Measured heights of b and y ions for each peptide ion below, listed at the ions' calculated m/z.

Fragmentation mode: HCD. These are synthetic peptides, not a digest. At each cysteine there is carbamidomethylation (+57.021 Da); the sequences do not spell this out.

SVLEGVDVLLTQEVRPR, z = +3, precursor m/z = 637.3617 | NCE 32
1) 175.119:4 <y1>
2) 187.108:35 <b2>
3) 272.172:5 <y2>
4) 300.192:9 <b3>
5) 429.234:2 <b4>
6) 443.249:3 <y7++>
7) 499.791:4 <y8++>
8) 527.341:5 <y4>
9) 556.333:6 <y9++>
10) 585.324:2 <b6>
11) 605.867:23 <y10++>
12) 663.380:21 <y11++>
13) 712.915:10 <y12++>
14) 741.425:93 <y13++>
15) 784.442:2 <y6>
16) 805.947:72 <y14++>
17) 862.489:100 <y15++>
18) 885.490:3 <y7>
19) 998.574:3 <y8>
20) 1111.658:1 <y9>

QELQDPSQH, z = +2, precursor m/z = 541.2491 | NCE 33
1) 156.077:45 <y1>
2) 234.614:4 <y4++>
3) 258.108:20 <b2>
4) 284.135:6 <y2>
5) 356.156:2 <y6++>
6) 371.167:8 <y3>
7) 468.220:100 <y4>
8) 583.247:28 <y5>
9) 614.278:2 <b5>
10) 711.306:8 <y6>
11) 824.390:20 <y7>
12) 953.432:5 <y8>

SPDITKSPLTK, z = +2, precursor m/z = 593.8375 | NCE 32
1) 147.113:31 <y1>
2) 185.092:32 <b2>
3) 248.160:36 <y2>
4) 300.119:100 <b3>
5) 361.245:3 <y3>
6) 387.740:3 <y7++>
7) 413.203:23 <b4>
8) 413.719:4 <b8++>
9) 444.282:12 <y8++>
10) 458.297:43 <y4>
11) 501.795:28 <y9++>
12) 514.251:14 <b5>
13) 520.785:2 <b10++>
14) 545.329:38 <y5>
15) 550.322:75 <y10++>
16) 642.346:10 <b6>
17) 673.424:33 <y6>
18) 729.378:13 <b7>
19) 774.472:94 <y7>
20) 826.430:2 <b8>
21) 887.556:30 <y8>
22) 939.515:14 <b9>
23) 1002.583:40 <y9>
24) 1040.562:7 <b10>
25) 1099.636:2 <y10>

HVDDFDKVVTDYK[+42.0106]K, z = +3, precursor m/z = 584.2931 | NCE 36
1) 147.113:21 <y1>
2) 159.113:1 <y2++>
3) 237.135:81 <b2>
4) 317.218:72 <y2>
5) 348.682:1 <y5++>
6) 352.162:14 <b3>
7) 467.188:48 <b4>
8) 478.727:27 <b8++>
9) 480.282:44 <y3>
10) 511.798:2 <y8++>
11) 528.261:2 <b9++>
12) 595.309:23 <y4>
13) 614.257:33 <b5>
14) 696.356:78 <y5>
15) 729.284:100 <b6>
16) 757.872:3 <y12++>
17) 795.425:82 <y6>
18) 857.379:29 <b7>
19) 894.493:32 <y7>
20) 956.447:2 <b8>
21) 1022.588:3 <y8>

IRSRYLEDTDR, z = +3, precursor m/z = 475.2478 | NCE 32
1) 175.119:87 <y1>
2) 257.166:19 <b4++>
3) 391.194:45 <y3>
4) 459.761:9 <b7++>
5) 506.221:32 <y4>
6) 517.275:73 <b8++>
7) 567.799:12 <b9++>
8) 577.775:34 <y9++>
9) 625.312:100 <b10++>
10) 635.263:31 <y5>
11) 748.347:11 <y6>
12) 911.411:10 <y7>

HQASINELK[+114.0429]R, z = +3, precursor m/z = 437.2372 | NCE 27
1) 175.119:25 <y1>
2) 212.601:7 <b4++>
3) 265.674:8 <y3++>
4) 266.125:34 <b2>
5) 337.162:16 <b3>
6) 390.685:5 <b7++>
7) 417.257:76 <y2>
8) 424.194:100 <b4>
9) 530.341:76 <y3>
10) 537.278:52 <b5>
11) 651.321:42 <b6>
12) 659.383:70 <y4>
13) 773.426:54 <y5>
14) 780.363:27 <b7>